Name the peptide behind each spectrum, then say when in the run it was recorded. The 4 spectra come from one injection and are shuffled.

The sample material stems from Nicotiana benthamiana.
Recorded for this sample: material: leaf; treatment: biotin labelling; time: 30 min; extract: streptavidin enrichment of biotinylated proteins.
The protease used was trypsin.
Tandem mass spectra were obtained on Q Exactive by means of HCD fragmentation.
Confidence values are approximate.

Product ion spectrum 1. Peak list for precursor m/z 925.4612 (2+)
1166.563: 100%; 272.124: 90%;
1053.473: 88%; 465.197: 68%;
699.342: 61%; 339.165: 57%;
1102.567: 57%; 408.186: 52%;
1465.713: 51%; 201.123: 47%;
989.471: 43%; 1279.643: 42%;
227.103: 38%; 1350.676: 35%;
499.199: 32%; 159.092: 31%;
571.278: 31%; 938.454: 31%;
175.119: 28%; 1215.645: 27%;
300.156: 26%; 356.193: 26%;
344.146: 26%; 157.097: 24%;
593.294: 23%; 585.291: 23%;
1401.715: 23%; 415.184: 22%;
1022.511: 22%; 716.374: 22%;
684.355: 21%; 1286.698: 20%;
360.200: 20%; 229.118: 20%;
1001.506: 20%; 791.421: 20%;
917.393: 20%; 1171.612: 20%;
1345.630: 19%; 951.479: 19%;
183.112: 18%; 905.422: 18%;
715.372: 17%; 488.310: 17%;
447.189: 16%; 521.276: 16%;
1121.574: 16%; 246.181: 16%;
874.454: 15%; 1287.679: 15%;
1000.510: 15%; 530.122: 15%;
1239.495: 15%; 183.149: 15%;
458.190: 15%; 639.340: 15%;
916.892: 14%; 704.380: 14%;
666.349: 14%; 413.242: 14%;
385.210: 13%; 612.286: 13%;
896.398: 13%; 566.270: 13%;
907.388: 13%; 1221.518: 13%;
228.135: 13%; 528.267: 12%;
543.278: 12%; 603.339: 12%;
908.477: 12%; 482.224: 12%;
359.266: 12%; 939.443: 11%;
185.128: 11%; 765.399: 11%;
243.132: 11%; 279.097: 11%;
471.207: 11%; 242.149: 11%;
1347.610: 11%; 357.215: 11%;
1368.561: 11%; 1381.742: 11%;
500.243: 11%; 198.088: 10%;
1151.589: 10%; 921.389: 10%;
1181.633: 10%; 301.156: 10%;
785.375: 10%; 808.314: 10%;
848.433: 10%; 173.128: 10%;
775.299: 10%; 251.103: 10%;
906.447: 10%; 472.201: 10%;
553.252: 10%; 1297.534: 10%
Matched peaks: 246.181 y2, 359.266 y3, 488.310 y4, 603.339 y5, 704.380 y6, 791.421 y7, 938.454 y8, 1053.473 y9, 1166.563 y10, 1279.643 y11, 1350.676 y12, 1465.713 y13, 157.097 b2, 272.124 b3, 385.210 b4, 500.243 b5, 571.278 b6, 684.355 b7, 874.454 y8-CH4SO, 1102.567 y10-CH4SO, 1215.645 y11-CH4SO, 1401.715 y13-CH4SO, 482.224 b5-H2O, 553.252 b6-H2O, 666.349 b7-H2O, 357.215 a4, 543.278 a6, 300.156 int. LDA, 344.146 int. DLD, 413.242 int. LDAL, 415.184 int. DLDA
Candidate peptides:
- GVDLDALLDM(+15.99)STDELVK	99%
Eluted at 45.5 min

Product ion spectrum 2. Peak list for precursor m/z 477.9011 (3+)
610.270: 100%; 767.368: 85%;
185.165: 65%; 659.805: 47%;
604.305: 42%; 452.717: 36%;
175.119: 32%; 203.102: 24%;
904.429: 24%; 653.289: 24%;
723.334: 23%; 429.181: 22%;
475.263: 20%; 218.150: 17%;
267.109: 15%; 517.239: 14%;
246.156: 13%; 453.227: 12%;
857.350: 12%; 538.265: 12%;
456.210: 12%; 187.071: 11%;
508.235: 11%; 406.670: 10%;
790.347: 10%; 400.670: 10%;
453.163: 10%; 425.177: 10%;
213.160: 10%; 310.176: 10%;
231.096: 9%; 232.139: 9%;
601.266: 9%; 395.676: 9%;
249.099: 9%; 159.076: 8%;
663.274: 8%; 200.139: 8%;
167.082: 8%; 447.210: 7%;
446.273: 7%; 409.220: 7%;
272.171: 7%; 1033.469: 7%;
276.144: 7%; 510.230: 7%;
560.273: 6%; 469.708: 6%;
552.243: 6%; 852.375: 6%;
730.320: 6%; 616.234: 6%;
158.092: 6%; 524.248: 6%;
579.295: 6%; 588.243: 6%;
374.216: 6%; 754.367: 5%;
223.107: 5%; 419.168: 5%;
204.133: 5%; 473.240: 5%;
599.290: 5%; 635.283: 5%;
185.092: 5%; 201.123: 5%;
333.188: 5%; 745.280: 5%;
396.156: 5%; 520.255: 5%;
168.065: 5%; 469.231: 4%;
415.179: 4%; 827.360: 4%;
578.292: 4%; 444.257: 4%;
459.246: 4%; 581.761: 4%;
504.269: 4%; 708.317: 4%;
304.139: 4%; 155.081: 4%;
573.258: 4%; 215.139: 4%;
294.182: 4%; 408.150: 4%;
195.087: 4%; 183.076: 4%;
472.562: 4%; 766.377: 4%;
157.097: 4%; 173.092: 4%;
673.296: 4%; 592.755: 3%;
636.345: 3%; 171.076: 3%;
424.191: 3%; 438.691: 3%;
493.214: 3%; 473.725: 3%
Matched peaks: 175.119 y1, 374.216 y3, 475.263 y4, 604.305 y5, 767.368 y6, 904.429 y7, 452.717 y7++, 1033.469 y8, 517.239 y8++, 581.761 y9++, 610.270 y10++, 659.805 y11++, 213.160 b2, 158.092 y1-NH3, 508.235 y8-H2O++, 601.266 y10-H2O++, 185.165 a2, 155.081 int. TA-H2O, 157.097 int. VG, 159.076 int. GE-CO, 173.092 int. TA, 187.071 int. GE, 203.102 int. ET-CO, 231.096 int. ET, 249.099 int. EH-H2O, 267.109 int. EH, 415.179 int. VGEE
Candidate peptides:
- IVGEEHYETAQR	99%
Eluted at 15.0 min

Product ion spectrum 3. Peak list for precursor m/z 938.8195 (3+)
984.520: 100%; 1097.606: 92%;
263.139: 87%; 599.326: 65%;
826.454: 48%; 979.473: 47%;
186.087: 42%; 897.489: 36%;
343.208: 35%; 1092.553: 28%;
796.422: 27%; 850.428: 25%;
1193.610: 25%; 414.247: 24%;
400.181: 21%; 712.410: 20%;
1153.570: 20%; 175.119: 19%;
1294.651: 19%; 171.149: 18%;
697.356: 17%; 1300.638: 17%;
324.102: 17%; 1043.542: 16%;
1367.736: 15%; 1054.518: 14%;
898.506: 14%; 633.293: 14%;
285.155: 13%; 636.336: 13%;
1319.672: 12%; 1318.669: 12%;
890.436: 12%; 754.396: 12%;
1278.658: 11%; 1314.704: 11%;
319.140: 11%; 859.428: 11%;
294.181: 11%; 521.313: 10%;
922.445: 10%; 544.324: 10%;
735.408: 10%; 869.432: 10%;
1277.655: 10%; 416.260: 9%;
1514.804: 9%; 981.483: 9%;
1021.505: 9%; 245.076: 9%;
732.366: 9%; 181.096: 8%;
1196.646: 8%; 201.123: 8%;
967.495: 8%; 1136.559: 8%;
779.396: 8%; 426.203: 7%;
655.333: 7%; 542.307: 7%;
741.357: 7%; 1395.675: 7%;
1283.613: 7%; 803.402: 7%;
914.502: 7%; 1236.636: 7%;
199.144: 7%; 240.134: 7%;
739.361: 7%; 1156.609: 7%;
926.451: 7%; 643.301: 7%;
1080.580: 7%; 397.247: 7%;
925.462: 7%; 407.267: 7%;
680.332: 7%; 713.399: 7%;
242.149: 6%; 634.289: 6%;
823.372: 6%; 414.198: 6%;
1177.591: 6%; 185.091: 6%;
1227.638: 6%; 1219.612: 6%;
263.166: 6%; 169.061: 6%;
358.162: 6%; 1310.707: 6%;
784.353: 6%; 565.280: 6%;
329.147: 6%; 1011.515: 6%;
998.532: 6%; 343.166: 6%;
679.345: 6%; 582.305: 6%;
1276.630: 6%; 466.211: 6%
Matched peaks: 175.119 y1, 343.208 y3, 414.247 y4, 542.307 y5, 599.326 y6, 712.410 y7, 826.454 y8, 897.489 y9, 984.520 y10, 1097.606 y11, 1310.707 y13, 1367.736 y14, 1514.804 y15, 186.087 b2, 285.155 b3, 400.181 b4, 697.356 b7, 796.422 b8, 925.462 b9, 1054.518 b10, 1153.570 b11, 1300.638 b12, 263.139 y5-NH3++, 582.305 y6-NH3, 967.495 y10-NH3, 1080.580 y11-NH3, 169.061 b2-NH3, 679.345 b7-H2O, 680.332 b7-NH3, 779.396 b8-NH3, 1136.559 b11-NH3, 1283.613 b12-NH3, 185.091 int. PS, 201.123 int. SL, 240.134 int. APA, 319.140 int. FGN, 329.147 int. NVD, 358.162 int. VEE, 397.247 int. PSLV, 466.211 int. FFGN, 655.333 int. PSLVEE
Candidate peptides:
- ANVDPSLVEEVFFGNVLSANLGQAPAR	99%
Eluted at 55.7 min

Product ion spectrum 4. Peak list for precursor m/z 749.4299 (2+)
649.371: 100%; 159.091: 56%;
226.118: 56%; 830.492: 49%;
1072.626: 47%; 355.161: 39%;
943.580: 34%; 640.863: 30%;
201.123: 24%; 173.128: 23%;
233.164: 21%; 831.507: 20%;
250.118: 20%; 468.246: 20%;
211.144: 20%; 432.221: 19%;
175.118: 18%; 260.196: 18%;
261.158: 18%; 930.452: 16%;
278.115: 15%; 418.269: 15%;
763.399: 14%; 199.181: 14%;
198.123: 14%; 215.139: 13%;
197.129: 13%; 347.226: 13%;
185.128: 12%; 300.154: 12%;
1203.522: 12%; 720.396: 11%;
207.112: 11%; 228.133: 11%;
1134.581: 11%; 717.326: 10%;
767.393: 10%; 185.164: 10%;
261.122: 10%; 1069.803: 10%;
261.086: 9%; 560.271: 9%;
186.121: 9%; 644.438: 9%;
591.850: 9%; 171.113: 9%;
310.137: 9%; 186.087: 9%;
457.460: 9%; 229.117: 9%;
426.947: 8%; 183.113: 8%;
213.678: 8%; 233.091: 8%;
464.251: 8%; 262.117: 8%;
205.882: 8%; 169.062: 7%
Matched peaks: 260.196 y2, 347.226 y3, 418.269 y4, 644.438 y6, 830.492 y8, 943.580 y9, 1072.626 y10, 649.371 y12++, 201.123 b2, 591.850 y11-H2O++, 640.863 y12-NH3++, 183.113 b2-H2O, 173.128 a2, 300.154 int. ELG, 355.161 int. PQE, 468.246 int. PQEL
Candidate peptides:
- LSPQELGELIASIK	99%
Eluted at 47.7 min